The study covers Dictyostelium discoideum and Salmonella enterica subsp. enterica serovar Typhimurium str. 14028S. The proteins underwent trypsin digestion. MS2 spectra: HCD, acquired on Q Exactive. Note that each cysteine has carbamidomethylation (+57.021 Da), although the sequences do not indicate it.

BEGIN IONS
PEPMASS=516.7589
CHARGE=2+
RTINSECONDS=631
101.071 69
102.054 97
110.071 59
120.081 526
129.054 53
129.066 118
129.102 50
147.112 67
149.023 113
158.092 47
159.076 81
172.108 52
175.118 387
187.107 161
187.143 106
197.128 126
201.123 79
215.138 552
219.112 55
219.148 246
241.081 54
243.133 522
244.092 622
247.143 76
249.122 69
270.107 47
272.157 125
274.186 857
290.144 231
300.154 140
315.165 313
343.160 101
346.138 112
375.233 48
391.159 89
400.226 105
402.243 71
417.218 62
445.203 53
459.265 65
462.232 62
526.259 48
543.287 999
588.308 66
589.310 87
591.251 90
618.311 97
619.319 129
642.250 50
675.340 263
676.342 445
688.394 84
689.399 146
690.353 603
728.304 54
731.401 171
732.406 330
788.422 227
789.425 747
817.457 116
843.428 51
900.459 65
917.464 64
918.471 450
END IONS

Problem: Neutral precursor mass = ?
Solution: The calculation (m/z − 1.00728) × 2 returns 1031.503 Da.

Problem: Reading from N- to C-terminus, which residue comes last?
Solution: The residue is arginine (R).

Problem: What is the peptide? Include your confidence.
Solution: AGDVFPGDVR
How sure: confident, 99%

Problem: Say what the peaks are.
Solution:
- y1, 175.118
- y2, 274.186
- y5, 543.287
- y6, 690.353
- y7, 789.425
- b2, 129.066
- b3, 244.092
- b4, 343.160
- y1-NH3, 158.092
- y5-NH3, 526.259
- a2, 101.071
- a4, 315.165
- internal VF-CO, 219.148
- internal VF, 247.143
- internal PGD, 270.107
- F immonium, 120.081

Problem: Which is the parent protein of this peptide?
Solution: Magnesium-transporting ATPase, P-type 1 (DDB_G0268810, Q55EN7, Dictyostelium discoideum), residues 214 to 223.